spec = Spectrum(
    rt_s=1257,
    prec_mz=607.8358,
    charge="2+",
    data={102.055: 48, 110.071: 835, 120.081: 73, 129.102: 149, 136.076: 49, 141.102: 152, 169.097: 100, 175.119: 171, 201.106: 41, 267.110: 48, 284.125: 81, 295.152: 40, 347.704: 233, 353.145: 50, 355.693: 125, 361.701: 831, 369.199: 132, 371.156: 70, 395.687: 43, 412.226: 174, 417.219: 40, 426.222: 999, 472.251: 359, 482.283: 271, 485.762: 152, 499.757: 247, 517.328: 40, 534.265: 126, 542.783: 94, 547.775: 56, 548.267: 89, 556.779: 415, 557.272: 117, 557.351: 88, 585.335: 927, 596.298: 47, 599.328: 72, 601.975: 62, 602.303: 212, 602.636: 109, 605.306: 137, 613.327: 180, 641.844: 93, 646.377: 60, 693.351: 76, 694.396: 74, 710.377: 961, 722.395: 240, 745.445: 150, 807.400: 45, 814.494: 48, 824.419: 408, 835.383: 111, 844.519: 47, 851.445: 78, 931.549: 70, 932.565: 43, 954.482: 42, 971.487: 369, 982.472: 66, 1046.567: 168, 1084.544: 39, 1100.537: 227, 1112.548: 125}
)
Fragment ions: y4 (517.328) | y5 +E (646.377) | y6 +V (745.445) | y7 +V (844.519) | y8 +S (931.549) | y9 +D (1046.567) | b2 +(+26.02)-AA (169.097) | b3 +D (284.125) | b4 +S (371.156) | y1-H2O (129.102) | b4-H2O (353.145) | a2 (141.102) | precursor-NH3++ (599.328) | immonium E (102.055)
Putative peptide: (+26.02)-AADSVVEELKK
Confidence: very low, 30%
Other candidates: none in contention
Measured neutral mass: 1213.657 Da

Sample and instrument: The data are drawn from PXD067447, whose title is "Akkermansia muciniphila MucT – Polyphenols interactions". Material from Akkermansia muciniphila ATCC BAA-835 was analysed. The protease used was trypsin. Mass spectrometer Orbitrap Exploris 480, fragmentation HCD.